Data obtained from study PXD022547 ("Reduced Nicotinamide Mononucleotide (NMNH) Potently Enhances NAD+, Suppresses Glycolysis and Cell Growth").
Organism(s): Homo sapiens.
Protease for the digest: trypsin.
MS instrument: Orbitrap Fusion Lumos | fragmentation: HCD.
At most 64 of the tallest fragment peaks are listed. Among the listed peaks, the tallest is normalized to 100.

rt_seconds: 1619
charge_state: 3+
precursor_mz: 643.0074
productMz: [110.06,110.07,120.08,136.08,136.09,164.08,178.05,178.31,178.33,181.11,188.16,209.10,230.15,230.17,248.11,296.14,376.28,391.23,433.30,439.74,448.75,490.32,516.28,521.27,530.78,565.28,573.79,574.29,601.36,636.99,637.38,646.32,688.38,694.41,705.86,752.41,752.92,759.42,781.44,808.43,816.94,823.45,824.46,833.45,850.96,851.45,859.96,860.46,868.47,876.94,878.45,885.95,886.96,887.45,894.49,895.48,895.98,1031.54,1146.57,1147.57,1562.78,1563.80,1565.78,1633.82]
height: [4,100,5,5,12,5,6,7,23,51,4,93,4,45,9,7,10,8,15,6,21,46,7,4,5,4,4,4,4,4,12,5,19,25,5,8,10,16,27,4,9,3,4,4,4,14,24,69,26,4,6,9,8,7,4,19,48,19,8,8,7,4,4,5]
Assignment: HASQK[TMT6plex]DYSSGFGGK[TMT6plex] (prob. 99%)
Mods: a TMT 6/10/11-plex tag on K5 and a TMT 6/10/11-plex tag on K14 | Monoisotopic mass: 1926.0001 Da | Matched intensity: 66% | Protein: Src substrate cortactin (CTTN, Q14247) | Protein positions: 148-161 | Protein's organism: Homo sapiens | Neutral mass: 1926.000 Da
What each peak is:
- immonium H, 110.07
- b2, 209.10
- a2, 181.11
- y3, 490.32
- tag ion, 230.17
- y7, 868.47
- y5, 694.41
- y12^2+, 859.96
- b6^2+, 448.75
- y8, 1031.54
- y13^2+, 895.48
- SQK[TMT6plex]D internal, 688.38
- y2, 433.30
- y7-NH3, 851.45
- y4, 637.38
- y10^2+ 13C, 752.92
- y1, 376.28
- b8 13C, 1147.57
- y10^2+, 752.41
- b8, 1146.57
- b5^2+, 391.23
- y13-NH3^2+, 886.96
- y8^2+, 516.28
- b3, 296.14
- b6-H2O^2+, 439.74
- immonium F, 120.08
- immonium Y, 136.08
- QK[TMT6plex]D internal, 601.36
- y12-H2O^2+, 850.96
- b8-NH3^2+, 565.28
- b8^2+ 13C, 574.29
- b8^2+, 573.79
- b7-H2O^2+, 521.27